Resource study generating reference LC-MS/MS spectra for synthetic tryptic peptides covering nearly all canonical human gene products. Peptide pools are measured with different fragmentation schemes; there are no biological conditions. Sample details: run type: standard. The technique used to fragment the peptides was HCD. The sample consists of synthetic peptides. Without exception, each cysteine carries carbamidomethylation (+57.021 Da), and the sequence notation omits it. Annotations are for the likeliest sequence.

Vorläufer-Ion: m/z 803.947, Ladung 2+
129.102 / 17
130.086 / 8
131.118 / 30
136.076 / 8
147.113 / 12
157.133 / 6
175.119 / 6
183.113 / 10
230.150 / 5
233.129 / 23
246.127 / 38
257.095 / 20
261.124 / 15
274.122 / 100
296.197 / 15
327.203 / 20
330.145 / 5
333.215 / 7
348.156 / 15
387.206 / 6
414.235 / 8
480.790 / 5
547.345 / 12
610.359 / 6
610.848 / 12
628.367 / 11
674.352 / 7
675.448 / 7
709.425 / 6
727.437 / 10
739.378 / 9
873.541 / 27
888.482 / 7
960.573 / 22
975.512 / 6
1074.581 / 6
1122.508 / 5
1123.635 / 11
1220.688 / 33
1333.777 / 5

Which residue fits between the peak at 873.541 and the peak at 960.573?
The observed gap, 87.032, agrees with the residue mass of serine (S), 87.032.

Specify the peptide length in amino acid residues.
Length: 14 residues.

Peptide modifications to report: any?
Negative.

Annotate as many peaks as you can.
147.11: y1+
333.22: y3+
547.35: y5+
873.54: y8+
960.57: y9+
480.79: y9++
1123.64: y10+
1220.69: y11+
610.85: y11++
1333.78: y12+
274.12: b2+
387.21: b3+
129.10: y1-H2O+
130.09: y1-NH3+
246.13: a2+
230.15: int(TK)
233.13: int(PY-CO)
261.12: int(PY)
327.20: int(PTK)
330.15: int(PYS-H2O)
348.16: int(PYS)
414.24: int(SPTK)
628.37: int(PTKTLS)
674.35: int(PYSPTK)
136.08: imm. Y

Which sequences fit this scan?
ICLPYSPTKTLSVK (99%)

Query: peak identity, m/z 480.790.
At m/z 480.790: y9++, corresponding to the last 9 residues (SPTKTLSVK), charge 2+.

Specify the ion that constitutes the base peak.
m/z 274.122 corresponds to b2+, i.e. the first 2 residues (IC), charge 1+.

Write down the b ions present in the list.
b2 and b3.

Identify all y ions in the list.
y1, y3, y5, y8, y9, y10, y11 and y12.